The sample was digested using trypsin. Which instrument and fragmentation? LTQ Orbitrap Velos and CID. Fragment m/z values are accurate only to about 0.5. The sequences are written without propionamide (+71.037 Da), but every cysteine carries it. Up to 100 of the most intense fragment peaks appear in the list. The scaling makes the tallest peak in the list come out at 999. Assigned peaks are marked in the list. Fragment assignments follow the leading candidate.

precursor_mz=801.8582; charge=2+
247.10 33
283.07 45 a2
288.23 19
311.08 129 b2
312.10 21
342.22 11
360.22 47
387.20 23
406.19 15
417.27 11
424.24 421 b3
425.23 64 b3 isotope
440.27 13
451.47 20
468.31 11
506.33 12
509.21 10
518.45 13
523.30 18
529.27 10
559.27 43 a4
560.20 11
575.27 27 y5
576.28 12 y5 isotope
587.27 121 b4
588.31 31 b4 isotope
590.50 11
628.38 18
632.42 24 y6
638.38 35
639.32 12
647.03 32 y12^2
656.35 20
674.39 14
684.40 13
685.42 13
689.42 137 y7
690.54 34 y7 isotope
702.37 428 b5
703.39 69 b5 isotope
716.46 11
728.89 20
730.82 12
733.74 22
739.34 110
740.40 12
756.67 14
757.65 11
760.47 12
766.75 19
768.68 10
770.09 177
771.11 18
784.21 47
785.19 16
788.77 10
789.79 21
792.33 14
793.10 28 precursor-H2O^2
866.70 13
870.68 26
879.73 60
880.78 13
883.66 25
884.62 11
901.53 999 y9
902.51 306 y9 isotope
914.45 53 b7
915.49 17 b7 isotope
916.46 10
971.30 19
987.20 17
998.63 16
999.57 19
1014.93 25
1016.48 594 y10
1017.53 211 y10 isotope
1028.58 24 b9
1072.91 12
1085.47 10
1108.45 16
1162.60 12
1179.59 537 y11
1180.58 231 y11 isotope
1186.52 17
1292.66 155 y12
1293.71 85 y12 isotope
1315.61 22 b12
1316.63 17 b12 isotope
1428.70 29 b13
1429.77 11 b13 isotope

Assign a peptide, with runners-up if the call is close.
M(ox)YLYDPDGGGTELR 99%

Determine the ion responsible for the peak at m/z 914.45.
Peak m/z 914.45 -> b7: the first 7 residues (MYLYDPD), charge 1+.

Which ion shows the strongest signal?
The peak at m/z 901.53 is y9: the last 9 residues (PDGGGTELR), charge 1+.

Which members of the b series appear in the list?
b2, b3, b4, b5, b7, b9, b12 and b13.